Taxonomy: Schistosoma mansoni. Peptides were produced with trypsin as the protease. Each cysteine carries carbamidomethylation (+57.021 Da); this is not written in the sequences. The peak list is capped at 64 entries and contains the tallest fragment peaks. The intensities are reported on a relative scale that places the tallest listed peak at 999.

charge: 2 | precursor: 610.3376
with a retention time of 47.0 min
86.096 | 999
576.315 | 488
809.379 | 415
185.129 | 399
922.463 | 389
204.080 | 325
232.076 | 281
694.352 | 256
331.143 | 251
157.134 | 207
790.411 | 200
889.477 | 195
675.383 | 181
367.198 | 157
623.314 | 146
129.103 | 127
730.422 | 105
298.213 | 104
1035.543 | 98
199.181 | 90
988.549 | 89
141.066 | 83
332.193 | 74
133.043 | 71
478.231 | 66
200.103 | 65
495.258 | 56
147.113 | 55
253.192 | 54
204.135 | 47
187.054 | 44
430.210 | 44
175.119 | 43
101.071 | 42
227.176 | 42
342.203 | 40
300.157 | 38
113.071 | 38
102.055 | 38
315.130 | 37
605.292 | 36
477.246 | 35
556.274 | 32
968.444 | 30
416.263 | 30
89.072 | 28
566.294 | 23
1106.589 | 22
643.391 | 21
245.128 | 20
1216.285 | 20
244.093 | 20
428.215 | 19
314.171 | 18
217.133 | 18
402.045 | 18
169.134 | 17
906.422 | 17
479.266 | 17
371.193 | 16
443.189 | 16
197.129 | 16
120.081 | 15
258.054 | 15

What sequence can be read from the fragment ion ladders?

For the precursor at m/z 610.3376 in charge state 2+, the neutral mass is 1218.661 Da.

The y ladder begins at 19.018 (water plus a proton) and is read from the C-terminus:
y1 147.113: +128.095 = K
y2 204.135: +57.022 = G
y3 367.198: +163.063 = Y
y4 495.258: +128.060 = Q
y5 566.294: +71.036 = A
y6 623.314: +57.020 = G
y7 694.352: +71.038 = A
y8 809.379: +115.027 = D
y9 922.463: +113.084 = L/I
y10 1035.543: +113.080 = L/I
y11 1106.589: +71.046 = A
From the final y ion to the full peptide (MH+): 113.08 = L/I

Take a proton (1.007) as the start and read the b series from the N-terminus:
b2 185.129: +184.122 = a gap that may be A + L/I (this step gives no order)
b3 298.213: +113.084 = L/I

The spectrum is assigned to IAILDAGAQYGK, calculated mass 1218.661 Da. The mass differences alone cannot distinguish L from I.

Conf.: very strong, 99%
Interpreted peaks: 86.10 -> Imm-L/I, 809.38 -> y8, 185.13 -> b2, 922.46 -> y9, 694.35 -> y7, 157.13 -> a2, 367.20 -> y3, 623.31 -> y6, 129.10 -> y1-H2O, 298.21 -> b3, 1035.54 -> y10, 199.18 -> int. IL-CO, 478.23 -> y4-NH3, 200.10 -> int. AQ, 495.26 -> y4, 147.11 -> y1, 204.14 -> y2, 101.07 -> Imm-Q, 227.18 -> int. IL, 342.20 -> int. ILD, 300.16 -> int. LDA, 315.13 -> int. DAGA, 477.25 -> y4-H2O, 566.29 -> y5, 1106.59 -> y11, 244.09 -> int. DAG